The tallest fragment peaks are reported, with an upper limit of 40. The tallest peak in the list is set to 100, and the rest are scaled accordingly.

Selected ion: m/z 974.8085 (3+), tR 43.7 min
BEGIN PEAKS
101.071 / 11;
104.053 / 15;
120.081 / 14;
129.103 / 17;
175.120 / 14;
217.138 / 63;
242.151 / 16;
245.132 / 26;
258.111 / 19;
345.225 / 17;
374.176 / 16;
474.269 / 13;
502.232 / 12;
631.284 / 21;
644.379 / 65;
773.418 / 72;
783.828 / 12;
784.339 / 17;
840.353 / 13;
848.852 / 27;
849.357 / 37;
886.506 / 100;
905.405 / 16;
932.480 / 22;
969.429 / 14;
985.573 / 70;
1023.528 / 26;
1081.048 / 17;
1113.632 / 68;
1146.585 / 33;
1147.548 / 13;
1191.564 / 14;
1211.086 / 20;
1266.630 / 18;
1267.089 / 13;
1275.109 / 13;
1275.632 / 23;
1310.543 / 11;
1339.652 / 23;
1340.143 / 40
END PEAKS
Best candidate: MLEQEMN[Deamidated]NRYGAEEIQVLEGLEAVR (80%); MLEQEMNN[Deamidated]RYGAEEIQVLEGLEAVR (15%)
These differ only in where the modification sits.
Source protein: DNA gyrase subunit B (gyrB, A0A1M6D121)
Protein positions: 1-25
Labelled peaks, taking the likeliest candidate:
BEGIN PEAKS
101.071 / 11 = Q immonium;
104.053 / 15 = M immonium;
120.081 / 14 = ?;
129.103 / 17 = ?;
175.120 / 14 = y1;
217.138 / 63 = a2;
242.151 / 16 = internal IQ;
245.132 / 26 = b2;
258.111 / 19 = internal EQ;
345.225 / 17 = y3;
374.176 / 16 = b3;
474.269 / 13 = y4;
502.232 / 12 = b4;
631.284 / 21 = b5;
644.379 / 65 = y6;
773.418 / 72 = y7;
783.828 / 12 = ?;
784.339 / 17 = b13(2+);
840.353 / 13 = b14-17(2+);
848.852 / 27 = b14(2+);
849.357 / 37 = b14(2+)+i;
886.506 / 100 = y8;
905.405 / 16 = b15(2+);
932.480 / 22 = ?;
969.429 / 14 = b16(2+);
985.573 / 70 = y9;
1023.528 / 26 = y18(2+);
1081.048 / 17 = y19(2+);
1113.632 / 68 = y10;
1146.585 / 33 = y20(2+);
1147.548 / 13 = ?;
1191.564 / 14 = ?;
1211.086 / 20 = y21(2+);
1266.630 / 18 = y22-17(2+);
1267.089 / 13 = ?;
1275.109 / 13 = y22(2+);
1275.632 / 23 = ?;
1310.543 / 11 = b10;
1339.652 / 23 = y23(2+);
1340.143 / 40 = y23(2+)+i
END PEAKS

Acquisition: Taxon: Desulfofundulus sp. TPOSR. Recorded for this sample: strain: TPOSR (DSM 110707); genome: GCF_011393055.1; material: cells; treatment: lactate (20 mM) as electron donor; time: mid-exponential phase. The digesting enzyme was trypsin. Spectra from Orbitrap Exploris 480, fragmentation method HCD.